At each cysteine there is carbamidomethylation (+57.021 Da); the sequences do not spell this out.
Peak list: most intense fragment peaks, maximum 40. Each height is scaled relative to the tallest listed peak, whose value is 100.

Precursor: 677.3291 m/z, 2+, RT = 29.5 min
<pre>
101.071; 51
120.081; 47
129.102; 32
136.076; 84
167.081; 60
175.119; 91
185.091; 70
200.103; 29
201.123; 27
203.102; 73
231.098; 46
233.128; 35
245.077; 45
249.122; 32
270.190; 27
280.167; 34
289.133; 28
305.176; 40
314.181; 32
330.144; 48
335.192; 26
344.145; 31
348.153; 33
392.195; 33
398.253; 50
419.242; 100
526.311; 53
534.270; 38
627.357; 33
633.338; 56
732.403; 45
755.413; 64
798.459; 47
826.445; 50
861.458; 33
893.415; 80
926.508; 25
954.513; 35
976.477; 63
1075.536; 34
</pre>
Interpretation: YPSLPSMGWTSK
Match confidence: leaning, 65%
Fragment ions: y1-H2O at 129.102 | imm. Y at 136.076 | a2 at 233.128 | b3-H2O at 330.144 | y3 at 335.192 | b3 at 348.153 | y8 at 893.415 | y10-H2O at 1075.536

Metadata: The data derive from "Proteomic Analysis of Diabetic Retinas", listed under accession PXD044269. The sample under study is from Mus musculus. Protease used: trypsin. Data were collected with HCD fragmentation on LTQ Orbitrap Velos.